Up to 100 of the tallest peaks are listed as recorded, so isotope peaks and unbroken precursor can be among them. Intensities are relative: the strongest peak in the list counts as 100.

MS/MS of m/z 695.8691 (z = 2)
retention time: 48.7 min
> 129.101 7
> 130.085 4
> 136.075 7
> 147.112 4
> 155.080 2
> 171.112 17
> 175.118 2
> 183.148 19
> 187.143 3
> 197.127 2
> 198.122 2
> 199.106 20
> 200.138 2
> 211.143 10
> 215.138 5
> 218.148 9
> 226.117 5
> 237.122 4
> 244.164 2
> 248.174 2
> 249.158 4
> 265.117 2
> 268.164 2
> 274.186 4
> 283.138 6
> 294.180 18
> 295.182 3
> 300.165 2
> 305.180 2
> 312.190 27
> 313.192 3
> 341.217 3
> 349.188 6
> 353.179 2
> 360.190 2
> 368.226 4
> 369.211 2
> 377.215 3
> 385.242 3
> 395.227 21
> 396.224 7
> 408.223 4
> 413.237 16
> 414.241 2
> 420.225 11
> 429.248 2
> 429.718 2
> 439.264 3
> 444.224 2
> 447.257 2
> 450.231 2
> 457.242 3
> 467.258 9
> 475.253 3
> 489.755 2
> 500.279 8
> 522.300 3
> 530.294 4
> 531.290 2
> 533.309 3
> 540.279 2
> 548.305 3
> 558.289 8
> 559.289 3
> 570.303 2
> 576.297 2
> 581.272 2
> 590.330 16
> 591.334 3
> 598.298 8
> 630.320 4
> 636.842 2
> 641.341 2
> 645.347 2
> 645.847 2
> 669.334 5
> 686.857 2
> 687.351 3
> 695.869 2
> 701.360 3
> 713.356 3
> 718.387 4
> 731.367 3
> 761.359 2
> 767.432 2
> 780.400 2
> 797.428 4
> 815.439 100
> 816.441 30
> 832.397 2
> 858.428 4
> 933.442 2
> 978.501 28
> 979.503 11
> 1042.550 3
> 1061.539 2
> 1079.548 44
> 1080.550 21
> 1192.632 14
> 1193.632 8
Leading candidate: TPITYPQGLAMAK (prob. 0.99)
Formula: C63H103N15O18S; Precursor mass error: -6.4 ppm; Explained intensity: 84%; Bonds covered: 12 of 12; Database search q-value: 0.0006; Protein's organism: Mus musculus; Measured neutral mass: 1389.724 Da; Residues the ladder does not order: none
What each peak is:
ion	m/z
y1-H2O	129.101
y1-NH3	130.085
immonium Y	136.075
y1	147.112
a2	171.112
internal PI-CO	183.148
internal IT-CO	187.143
internal IT-H2O	197.127
internal PQ-CO	198.122
b2	199.106
y2-H2O	200.138
internal PI	211.143
internal IT	215.138
y2	218.148
internal PQ	226.117
internal TY-CO	237.122
internal TY	265.117
internal PQG	283.138
b3-H2O	294.180
b3-H2O isotope	295.182
b3	312.190
b3 isotope	313.192
y3	349.188
a4	385.242
b4-H2O	395.227
internal PQGL	396.224
y8 2+	408.223
b4	413.237
b4 isotope	414.241
y4	420.225
internal PQGLA	467.258
internal PITY	475.253
y9 2+	489.755
y5	533.309
y10 2+	540.279
a5	548.305
b5-H2O	558.289
b5-H2O isotope	559.289
b5	576.297
y6	590.330
y6 isotope	591.334
internal PQGLAM	598.298
y12 2+	645.347
y12 2+ isotope	645.847
parent-NH3 2+	687.351
parent 2+	695.869
y7-NH3	701.360
y7	718.387
y8	815.439
y8 isotope	816.441
b8	858.428
y9	978.501
y9 isotope	979.503
b10	1042.550
y10-H2O	1061.539
y10	1079.548
y10 isotope	1080.550
y11	1192.632
y11 isotope	1193.632

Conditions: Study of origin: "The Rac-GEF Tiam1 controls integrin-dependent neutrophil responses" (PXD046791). Taxon: Mus musculus. Conditions of this sample: material: neutrophils; treatment: fMLP; bait GST-Rac1-G15A; extract: GST-Rac1-G15A pull-down, high-pH reversed-phase fractions. The protein sample was treated with trypsin for digestion. Tandem mass spectra were obtained on Orbitrap Fusion Lumos by means of HCD fragmentation.